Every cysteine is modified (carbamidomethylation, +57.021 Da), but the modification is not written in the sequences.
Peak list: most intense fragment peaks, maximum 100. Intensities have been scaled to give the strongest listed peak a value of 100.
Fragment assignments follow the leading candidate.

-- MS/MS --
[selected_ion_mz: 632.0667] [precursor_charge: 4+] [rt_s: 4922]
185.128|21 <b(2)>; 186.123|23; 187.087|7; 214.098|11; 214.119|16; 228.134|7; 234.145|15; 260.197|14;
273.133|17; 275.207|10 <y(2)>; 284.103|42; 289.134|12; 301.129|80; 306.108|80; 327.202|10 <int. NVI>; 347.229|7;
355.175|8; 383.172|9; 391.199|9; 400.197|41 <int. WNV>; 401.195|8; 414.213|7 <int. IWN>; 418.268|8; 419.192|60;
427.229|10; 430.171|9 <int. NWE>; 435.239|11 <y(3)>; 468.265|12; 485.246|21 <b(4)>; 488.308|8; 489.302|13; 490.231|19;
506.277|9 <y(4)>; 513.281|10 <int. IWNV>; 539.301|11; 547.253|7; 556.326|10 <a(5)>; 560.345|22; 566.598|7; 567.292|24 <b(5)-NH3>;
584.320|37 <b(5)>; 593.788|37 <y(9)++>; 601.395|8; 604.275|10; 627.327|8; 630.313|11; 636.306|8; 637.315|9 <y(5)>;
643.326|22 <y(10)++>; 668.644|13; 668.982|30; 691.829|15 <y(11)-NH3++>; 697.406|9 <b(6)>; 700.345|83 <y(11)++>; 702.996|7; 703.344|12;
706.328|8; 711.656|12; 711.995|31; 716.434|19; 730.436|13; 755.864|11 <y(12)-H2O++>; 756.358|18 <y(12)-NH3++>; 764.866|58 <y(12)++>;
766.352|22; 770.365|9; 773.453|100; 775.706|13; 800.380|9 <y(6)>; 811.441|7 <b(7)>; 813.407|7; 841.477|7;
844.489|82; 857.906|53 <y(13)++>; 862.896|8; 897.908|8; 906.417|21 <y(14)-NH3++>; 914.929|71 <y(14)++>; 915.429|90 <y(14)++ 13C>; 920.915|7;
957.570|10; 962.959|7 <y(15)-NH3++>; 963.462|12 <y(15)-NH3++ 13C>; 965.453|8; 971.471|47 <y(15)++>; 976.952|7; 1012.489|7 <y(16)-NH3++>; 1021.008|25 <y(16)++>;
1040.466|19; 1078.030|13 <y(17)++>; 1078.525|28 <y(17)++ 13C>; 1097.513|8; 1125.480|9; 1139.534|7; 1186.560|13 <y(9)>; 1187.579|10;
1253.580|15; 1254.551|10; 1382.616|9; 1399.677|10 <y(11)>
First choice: AIWNVINWENVTERYMACKK
Confidence: 0.99
Mods: only the fixed ones | Formula: C113H173N31O31S2 | Monoisotopic mass: 2524.2355 Da | Bond coverage: 15 of 19 | Source protein: Superoxide dismutase [Mn], mitochondrial (SOD2, P04179) | Location: 203-222 | Species: Homo sapiens | Neutral mass: 2524.238 Da

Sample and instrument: Organism of origin: Homo sapiens. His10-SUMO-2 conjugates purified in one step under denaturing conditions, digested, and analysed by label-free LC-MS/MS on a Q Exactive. The sample: strain: U2OS; treatment: untreated; time: 0 h; extract: His10-SUMO-2 conjugate purification (denaturing). Cleaved with trypsin. Fragmentation | HCD.